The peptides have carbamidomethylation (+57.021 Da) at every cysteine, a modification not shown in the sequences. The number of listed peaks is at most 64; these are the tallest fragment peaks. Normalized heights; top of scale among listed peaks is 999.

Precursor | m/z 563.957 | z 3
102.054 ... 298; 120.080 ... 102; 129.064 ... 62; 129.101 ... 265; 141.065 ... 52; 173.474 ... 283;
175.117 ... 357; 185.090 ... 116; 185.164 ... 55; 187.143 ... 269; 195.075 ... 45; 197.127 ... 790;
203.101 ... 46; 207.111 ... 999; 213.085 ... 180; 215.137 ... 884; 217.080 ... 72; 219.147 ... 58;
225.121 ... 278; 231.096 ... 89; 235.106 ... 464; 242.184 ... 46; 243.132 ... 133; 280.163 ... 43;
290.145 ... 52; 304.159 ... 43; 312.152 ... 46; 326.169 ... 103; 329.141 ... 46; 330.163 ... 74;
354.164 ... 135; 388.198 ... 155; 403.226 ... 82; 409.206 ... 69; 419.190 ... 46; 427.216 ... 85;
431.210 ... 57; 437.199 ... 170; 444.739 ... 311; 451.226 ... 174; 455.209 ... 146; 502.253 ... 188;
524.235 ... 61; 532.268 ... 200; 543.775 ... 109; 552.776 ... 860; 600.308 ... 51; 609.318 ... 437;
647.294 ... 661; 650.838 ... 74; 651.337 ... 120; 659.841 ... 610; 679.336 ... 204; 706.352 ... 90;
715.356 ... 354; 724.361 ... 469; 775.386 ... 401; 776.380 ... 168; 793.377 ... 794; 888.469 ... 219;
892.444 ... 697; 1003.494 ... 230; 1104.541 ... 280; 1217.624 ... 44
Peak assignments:
- 175.117: y1
- 290.145: y2
- 403.226: y3
- 532.268: y4
- 647.294: y5
- 775.386: y6
- 388.198: y6²⁺
- 888.469: y7
- 444.739: y7²⁺
- 1003.494: y8
- 502.253: y8²⁺
- 1104.541: y9
- 552.776: y9²⁺
- 1217.624: y10
- 609.318: y10²⁺
- 659.841: y11²⁺
- 724.361: y12²⁺
- 243.132: b2
- 543.775: y9-H2O²⁺
- 600.308: y10-H2O²⁺
- 650.838: y11-H2O²⁺
- 715.356: y12-H2O²⁺
- 225.121: b2-H2O
- 354.164: b3-H2O
- 455.209: b4-H2O
- 102.054: a1
- 215.137: a2
- 203.101: int(ET-CO)
- 213.085: int(ET-H2O)
- 217.080: int(TD)
- 231.096: int(ET)
- 242.184: int(LK)
- 312.152: int(LTD-H2O)
- 330.163: int(LTD)
- 431.210: int(TLTD)
Rank 1: ELETLTDLKDELDR (confidence 99%)
Modifications: none | Chemical formula: C71H120N18O29 | Monoisotopic mass: 1688.8469 Da | Cleavages seen: 12 of 13 | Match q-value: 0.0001 | Measured neutral mass: 1688.849 Da | Stretches of unproven order: E1-L2

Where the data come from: Material from Labeo rohita was analysed. The peptides result from digestion with trypsin. Spectra were acquired by HCD fragmentation; the instrument was Orbitrap Fusion.